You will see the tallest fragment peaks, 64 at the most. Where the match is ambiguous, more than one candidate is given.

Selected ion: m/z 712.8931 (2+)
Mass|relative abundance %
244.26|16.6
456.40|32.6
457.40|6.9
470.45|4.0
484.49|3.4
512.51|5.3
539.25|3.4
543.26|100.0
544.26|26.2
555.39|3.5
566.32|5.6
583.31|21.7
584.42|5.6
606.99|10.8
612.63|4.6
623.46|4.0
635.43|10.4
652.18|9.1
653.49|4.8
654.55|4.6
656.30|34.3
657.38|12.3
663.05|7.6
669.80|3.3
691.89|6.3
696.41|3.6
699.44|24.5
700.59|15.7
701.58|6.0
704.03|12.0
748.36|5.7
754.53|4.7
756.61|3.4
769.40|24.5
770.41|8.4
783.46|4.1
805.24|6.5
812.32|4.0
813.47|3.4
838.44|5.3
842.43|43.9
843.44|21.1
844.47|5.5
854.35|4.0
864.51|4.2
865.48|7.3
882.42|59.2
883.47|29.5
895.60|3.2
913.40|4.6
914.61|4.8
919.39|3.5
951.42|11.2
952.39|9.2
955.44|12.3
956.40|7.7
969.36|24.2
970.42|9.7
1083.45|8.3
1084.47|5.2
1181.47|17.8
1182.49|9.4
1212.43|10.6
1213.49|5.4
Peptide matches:
1. VLEQLWISPDPK (99%)
Formula: C67H105N15O19
Intensity explained: 74%
Bonds covered: 8 of 11
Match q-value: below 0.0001
Protein: Cystatin domain-containing protein (A0A9E8AH33)
Position in protein: 110-121
Precursor neutral mass: 1423.772 Da
Peak identities: y2 244.26; y4 456.40; y5 543.26; y6 656.30; y7 842.43; y8 955.44; y9 1083.45; y10^2 606.99; b5 583.31; b6 769.40; b7 882.42; b8 969.36; b10 1181.47; b5-NH3 566.32; b7-H2O 864.51; b7-NH3 865.48; b8-H2O 951.42; a5 555.39; p-H2O^2 704.03; y4 isotope 457.40; y5 isotope 544.26; b5 isotope 584.42; y6 isotope 657.38; b6 isotope 770.41; y7 isotope 843.44; b7 isotope 883.47; y8 isotope 956.40; b8 isotope 970.42; y9 isotope 1084.47; b10 isotope 1182.49

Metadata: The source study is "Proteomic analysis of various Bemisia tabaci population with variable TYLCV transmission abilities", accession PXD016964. The sample comes from Bemisia tabaci. The sample: material: whole adult insects; medium: cotton seedlings. Peptides were produced with trypsin as the protease. Recorded on LTQ Orbitrap Velos. The fragment scans are low resolution (about ±0.5 m/z).